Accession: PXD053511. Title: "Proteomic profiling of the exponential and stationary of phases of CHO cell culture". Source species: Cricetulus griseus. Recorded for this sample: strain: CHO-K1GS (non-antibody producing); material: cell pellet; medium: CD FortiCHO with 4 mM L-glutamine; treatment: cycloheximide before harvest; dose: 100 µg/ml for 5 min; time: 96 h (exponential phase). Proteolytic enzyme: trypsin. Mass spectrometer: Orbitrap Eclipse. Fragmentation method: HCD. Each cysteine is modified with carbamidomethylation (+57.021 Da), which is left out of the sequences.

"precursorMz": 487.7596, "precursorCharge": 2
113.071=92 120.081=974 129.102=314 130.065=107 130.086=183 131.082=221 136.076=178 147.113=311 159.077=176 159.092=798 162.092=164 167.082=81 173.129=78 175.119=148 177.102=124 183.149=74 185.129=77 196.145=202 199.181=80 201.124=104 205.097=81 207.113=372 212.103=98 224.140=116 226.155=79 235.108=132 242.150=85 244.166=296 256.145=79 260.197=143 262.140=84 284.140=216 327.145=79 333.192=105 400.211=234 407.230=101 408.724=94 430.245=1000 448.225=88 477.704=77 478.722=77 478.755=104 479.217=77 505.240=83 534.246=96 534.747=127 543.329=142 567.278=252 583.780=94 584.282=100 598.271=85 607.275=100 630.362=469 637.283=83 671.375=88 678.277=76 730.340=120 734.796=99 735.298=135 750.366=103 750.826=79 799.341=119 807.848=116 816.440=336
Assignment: GTWSIPWK
How sure: confident
Calculated monoisotopic mass: 973.5022 Da
Error: +2.6 ppm
Intensity explained: 41%
Cleavages seen: 6 of 7
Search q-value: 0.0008
Protein's organism: Cricetulus griseus
Observed mass: 973.505 Da
Order taken from the database: G1-T2
Assignments:
mz,ion
129.102,y1-H2O
130.086,y1-NH3
131.082,a2
147.113,y1
159.077,b2
159.092,W immonium
327.145,b3-H2O
333.192,y2
400.211,y6-NH3^2
408.724,y6^2
430.245,y3
478.755,precursor-H2O^2
543.329,y4
630.362,y5
816.440,y6